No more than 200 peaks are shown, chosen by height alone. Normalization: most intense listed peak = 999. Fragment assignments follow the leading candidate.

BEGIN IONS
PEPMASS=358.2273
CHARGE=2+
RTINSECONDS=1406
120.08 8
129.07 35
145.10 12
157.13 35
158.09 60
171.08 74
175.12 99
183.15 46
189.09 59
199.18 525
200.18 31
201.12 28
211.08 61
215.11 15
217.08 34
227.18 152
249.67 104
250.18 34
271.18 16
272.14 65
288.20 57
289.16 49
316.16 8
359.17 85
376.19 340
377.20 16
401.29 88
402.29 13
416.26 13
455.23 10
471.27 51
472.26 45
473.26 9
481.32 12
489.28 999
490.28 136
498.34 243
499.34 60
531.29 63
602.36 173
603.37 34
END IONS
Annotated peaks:
y1	175.12
y3	289.16
y4	376.19
y5	489.28
y6	602.36
b2	227.18
y1-NH3	158.09
y2-NH3	215.11
y3-NH3	272.14
y5-H2O	471.27
y5-NH3	472.26
a2	199.18
int. IS	201.12
a2 13C	200.18
y4 13C	377.20
y5-NH3 13C	473.26
y5 13C	490.28
y6 13C	603.37
Peptide: IIISGGR
Posterior probability: 99%
PTMs: none
Mass error: +1.7 ppm
Backbone bonds with an ion: 5 of 6
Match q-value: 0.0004
Stretches of unproven order: none

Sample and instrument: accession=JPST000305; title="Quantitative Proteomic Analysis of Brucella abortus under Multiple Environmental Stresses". The sample derives from Brucella abortus. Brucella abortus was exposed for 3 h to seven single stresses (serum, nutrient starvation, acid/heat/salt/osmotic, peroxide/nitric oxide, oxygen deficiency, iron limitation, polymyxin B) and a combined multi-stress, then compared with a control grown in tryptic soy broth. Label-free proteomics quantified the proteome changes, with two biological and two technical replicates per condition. Peptides were produced with trypsin as the protease. Measurements were performed with Q Exactive as the instrument.